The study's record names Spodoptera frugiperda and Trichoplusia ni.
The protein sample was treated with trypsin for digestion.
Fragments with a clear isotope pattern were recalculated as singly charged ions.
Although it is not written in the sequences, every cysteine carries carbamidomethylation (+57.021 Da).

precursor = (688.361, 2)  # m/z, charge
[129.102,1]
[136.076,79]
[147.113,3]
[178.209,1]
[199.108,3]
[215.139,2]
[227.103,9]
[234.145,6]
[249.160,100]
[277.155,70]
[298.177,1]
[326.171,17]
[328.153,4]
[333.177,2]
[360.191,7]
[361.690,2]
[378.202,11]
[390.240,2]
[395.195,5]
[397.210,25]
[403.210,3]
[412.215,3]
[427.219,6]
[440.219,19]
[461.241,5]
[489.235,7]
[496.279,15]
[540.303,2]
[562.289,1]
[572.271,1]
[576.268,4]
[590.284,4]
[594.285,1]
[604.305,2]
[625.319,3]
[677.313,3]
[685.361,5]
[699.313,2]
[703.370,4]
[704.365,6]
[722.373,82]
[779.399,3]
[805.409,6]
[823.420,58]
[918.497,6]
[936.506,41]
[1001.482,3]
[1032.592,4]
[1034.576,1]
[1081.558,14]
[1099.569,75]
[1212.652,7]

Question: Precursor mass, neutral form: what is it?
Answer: 1374.707 Da; that is (m/z − 1.00728) times 2.

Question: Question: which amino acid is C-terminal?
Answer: Lysine, K.

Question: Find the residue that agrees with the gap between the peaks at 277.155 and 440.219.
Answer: gap=163.064; residue=tyrosine (Y); residue mass=163.063

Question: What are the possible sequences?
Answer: YLYLTPEVYSK
Conf.: 0.99
Other contenders: nothing close

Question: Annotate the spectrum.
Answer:
a(2): 249.160
y(6): 722.373
imm Y: 136.076
y(9): 1099.569
b(2): 277.155
y(7): 823.420
y(8): 936.506
y(3): 397.210
b(3): 440.219
int PEV: 326.171
y(4): 496.279
y(9)-H2O: 1081.558
int YLT: 378.202
int PE: 227.103
y(10): 1212.652
int PEVY: 489.235
int YLT-H2O: 360.191
y(7)-H2O: 805.409
y(2): 234.145
y(6)-H2O: 704.365
int TPEV: 427.219
y(8)-H2O: 918.497
int PEVYS: 576.268
int TPE: 328.153
y(1): 147.113
y(7)-H2O 2+: 403.210
int TP: 199.108
y(7) 2+: 412.215
y(5): 625.319
y(6) 2+: 361.690
int LT: 215.139
int LYL: 390.240
y(1)-H2O: 129.102

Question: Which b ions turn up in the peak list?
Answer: b2 and b3.

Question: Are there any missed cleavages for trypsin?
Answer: No missed sites.

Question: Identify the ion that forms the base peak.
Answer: m/z 249.160 is assigned as a(2), that is, the first 2 residues (YL), charge 1+, minus CO.

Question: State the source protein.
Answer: Acetyl-CoA carboxylase isoform X1 (LOC113498903, A0A7E5W2N9, Trichoplusia ni), residues 1792 to 1802.